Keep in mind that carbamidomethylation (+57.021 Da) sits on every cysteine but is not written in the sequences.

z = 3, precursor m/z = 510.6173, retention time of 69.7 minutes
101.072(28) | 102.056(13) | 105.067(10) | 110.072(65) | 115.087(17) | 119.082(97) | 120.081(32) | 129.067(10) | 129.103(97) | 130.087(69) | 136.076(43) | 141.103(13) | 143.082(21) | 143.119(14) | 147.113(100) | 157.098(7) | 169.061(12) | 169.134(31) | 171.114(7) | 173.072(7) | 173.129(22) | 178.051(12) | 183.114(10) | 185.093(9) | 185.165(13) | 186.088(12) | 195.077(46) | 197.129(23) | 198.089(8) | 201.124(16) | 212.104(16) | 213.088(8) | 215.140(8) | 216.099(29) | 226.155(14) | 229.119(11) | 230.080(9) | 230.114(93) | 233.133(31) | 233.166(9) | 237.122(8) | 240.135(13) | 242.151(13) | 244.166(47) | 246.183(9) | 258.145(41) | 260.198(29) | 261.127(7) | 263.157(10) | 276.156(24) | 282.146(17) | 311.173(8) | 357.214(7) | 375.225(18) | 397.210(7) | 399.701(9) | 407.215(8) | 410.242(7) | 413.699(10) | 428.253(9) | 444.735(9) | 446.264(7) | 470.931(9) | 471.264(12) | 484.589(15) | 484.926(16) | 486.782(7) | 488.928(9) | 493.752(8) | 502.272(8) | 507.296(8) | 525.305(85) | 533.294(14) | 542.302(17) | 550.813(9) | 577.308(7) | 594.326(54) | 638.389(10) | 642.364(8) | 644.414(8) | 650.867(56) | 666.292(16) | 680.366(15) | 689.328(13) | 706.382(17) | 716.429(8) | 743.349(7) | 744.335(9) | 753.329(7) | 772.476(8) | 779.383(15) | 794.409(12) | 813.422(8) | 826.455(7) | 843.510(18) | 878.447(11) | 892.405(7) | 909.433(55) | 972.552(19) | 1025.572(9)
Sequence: TQLSQEAQRIVEK, secure, 99%
Mods: none; Elemental formula: C64H112N20O23; Calculated monoisotopic mass: 1528.8209 Da; Protein match: Trifunctional enzyme subunit alpha, mitochondrial (HADHA, P40939); Residues: 117-129; Species: Homo sapiens; Residues whose order the peaks leave open: T1-Q2, R9-I10
Peaks accounted for:
147.11  y1
129.10  y1-H2O
230.11  b2
130.09  y1-NH3
650.87  y11^2+
594.33  y10^2+
258.15  y2-H2O
101.07  Imm-Q
276.16  y2
972.55  y8
843.51  y7
375.23  y3
542.30  y9-NH3^2+
706.38  y12-NH3^2+
212.10  b2-H2O
102.06  Imm-E
550.81  y9^2+
772.48  y6
644.41  y5
213.09  b2-NH3
486.78  y8^2+
357.21  y3-H2O

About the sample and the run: The sample originates from Homo sapiens. Experimental condition: method: Q Exactive, LC-MS/MS. Dissociation method: HCD.